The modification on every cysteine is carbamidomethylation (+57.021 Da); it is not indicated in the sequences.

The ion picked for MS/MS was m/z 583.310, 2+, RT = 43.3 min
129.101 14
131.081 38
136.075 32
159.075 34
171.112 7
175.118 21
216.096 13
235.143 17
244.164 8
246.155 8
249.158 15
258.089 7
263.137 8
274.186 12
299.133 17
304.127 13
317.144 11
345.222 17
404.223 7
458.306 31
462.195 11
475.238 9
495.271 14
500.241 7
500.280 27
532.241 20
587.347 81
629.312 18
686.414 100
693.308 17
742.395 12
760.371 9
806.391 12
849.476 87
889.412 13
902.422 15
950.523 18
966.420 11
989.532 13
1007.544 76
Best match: SAGTYVQ(+0.98)IVAR
Estimated probability: 0.99
Mods: deamidation on Q7 | Bonds covered: 9 of 10 | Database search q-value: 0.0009 | Precursor neutral mass: 1164.605 Da | Order not fixed by the main ion series: S1-A2
What each peak is:
m/z 131.081: a2
m/z 136.075: immonium Y
m/z 159.075: b2
m/z 171.112: int. VA
m/z 175.118: y1
m/z 216.096: b3
m/z 235.143: int. YV-CO
m/z 246.155: y2
m/z 263.137: int. YV
m/z 299.133: b4-H2O
m/z 317.144: b4
m/z 345.222: y3
m/z 458.306: y4
m/z 462.195: b5-H2O
m/z 495.271: y9-H2O²⁺
m/z 587.347: y5
m/z 686.414: y6
m/z 849.476: y7
m/z 950.523: y8
m/z 989.532: y9-H2O
m/z 1007.544: y9

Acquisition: Proteolysis was carried out with trypsin. Fragment spectra were generated by HCD and measured on Orbitrap Fusion Lumos.